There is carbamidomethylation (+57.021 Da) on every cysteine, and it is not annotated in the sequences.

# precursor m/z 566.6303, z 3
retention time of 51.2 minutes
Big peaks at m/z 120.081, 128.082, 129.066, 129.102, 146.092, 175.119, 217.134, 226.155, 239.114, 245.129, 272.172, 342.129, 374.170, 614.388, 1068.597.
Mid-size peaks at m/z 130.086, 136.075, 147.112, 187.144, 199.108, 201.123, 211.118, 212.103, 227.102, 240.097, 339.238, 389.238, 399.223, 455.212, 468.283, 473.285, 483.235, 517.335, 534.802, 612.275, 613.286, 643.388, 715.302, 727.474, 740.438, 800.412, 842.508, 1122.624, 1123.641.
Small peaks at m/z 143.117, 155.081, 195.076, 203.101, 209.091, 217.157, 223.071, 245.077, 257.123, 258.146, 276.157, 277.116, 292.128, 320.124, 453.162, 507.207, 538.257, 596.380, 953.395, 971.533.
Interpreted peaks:
y1: 147.112
y2: 276.157
y3: 389.238
y4: 517.335
y5: 614.388
y6: 727.474
y7: 842.508
y8: 971.533
y9: 1068.597
y9++: 534.802
b2: 257.123
y1-H2O: 129.102
y1-NH3: 130.086
y2-H2O: 258.146
y5-H2O: 596.380
b2-H2O: 239.114
b2-NH3: 240.097
b4-H2O: 483.235
b5-H2O: 612.275
b8-H2O: 953.395
internal-IPK: 339.238
internal-PED: 342.129
internal-PFE: 374.170
internal-PEDI: 455.212
internal-PKIE: 468.283
immonium F: 120.081
Top candidate: QQPFEPEDIPKIEK
P(correct): 99%
Elemental formula: C77H120N18O25 | Share of listed intensity explained: 45% | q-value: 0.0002 | Protein: Threonine--tRNA ligase (thrS, N0B2R4) | Neutral mass: 1696.869 Da

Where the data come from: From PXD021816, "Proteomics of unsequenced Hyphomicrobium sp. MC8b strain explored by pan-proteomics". Organism of origin: Hyphomicrobium sp. MC8b. Sample details: strain: MC8b; material: cells; medium: mineral minimal medium; time: exponential phase; genome: PRJEB40967. Protease: trypsin. The spectra were recorded on Q Exactive HF.